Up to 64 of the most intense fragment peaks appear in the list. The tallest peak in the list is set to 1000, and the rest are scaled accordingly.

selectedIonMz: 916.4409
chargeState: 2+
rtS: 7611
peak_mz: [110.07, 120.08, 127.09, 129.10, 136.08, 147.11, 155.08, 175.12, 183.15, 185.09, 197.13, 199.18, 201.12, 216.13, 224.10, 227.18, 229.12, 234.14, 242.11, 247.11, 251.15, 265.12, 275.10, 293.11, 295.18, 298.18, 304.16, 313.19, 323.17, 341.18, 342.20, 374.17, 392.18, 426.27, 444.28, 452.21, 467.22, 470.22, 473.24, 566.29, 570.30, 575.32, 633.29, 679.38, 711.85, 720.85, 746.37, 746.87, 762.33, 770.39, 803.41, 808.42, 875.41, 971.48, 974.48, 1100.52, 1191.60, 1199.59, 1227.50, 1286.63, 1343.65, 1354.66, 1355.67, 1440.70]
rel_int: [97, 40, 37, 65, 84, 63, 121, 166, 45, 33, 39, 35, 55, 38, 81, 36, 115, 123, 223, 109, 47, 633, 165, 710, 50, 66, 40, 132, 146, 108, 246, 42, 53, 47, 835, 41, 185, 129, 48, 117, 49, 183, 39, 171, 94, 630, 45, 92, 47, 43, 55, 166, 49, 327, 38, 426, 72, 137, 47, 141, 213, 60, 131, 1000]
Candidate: EYVPGSVEYELVYER, firm
Modified residues: none
Calculated mass: 1830.8676 Da
Mass error: -0.2 ppm
Share of listed intensity explained: 69%
Bonds covered: 13 of 14
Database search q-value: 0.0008
Neutral mass: 1830.867 Da
Stretches of unproven order: E1-Y2
Peaks accounted for:
m/z 127.09: int. PG-CO
m/z 136.08: Imm-Y
m/z 155.08: int. PG
m/z 175.12: y(1)
m/z 197.13: int. VP
m/z 201.12: int. VE-CO
m/z 224.10: int. PGS-H2O
m/z 229.12: int. VE
m/z 242.11: int. PGS
m/z 265.12: a(2)
m/z 275.10: b(2)-H2O
m/z 293.11: b(2)
m/z 304.16: y(2)
m/z 341.18: int. VPGS
m/z 342.20: int. ELV
m/z 374.17: b(3)-H2O
m/z 392.18: b(3)
m/z 467.22: y(3)
m/z 470.22: int. PGSVE
m/z 566.29: y(4)
m/z 633.29: b(6)
m/z 679.38: y(5)
m/z 711.85: y(12)-H2O^2+
m/z 720.85: y(12)^2+
m/z 770.39: y(13)^2+
m/z 808.42: y(6)
m/z 971.48: y(7)
m/z 1100.52: y(8)
m/z 1199.59: y(9)
m/z 1286.63: y(10)
m/z 1343.65: y(11)
m/z 1440.70: y(12)

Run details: Experimental condition: organism: microbial mat metagenome (Epsilon- and Gammaproteobacteria); material: filamentous microbial biofilm; setting: shallow-water marine gas vent, about 3 m depth; extract: total protein, Laemmli buffer and urea, in-gel trypsin digest; method: label-free nanoLC-MS/MS, C18, Q Exactive HF, data-dependent acquisition. Digestion was done with trypsin.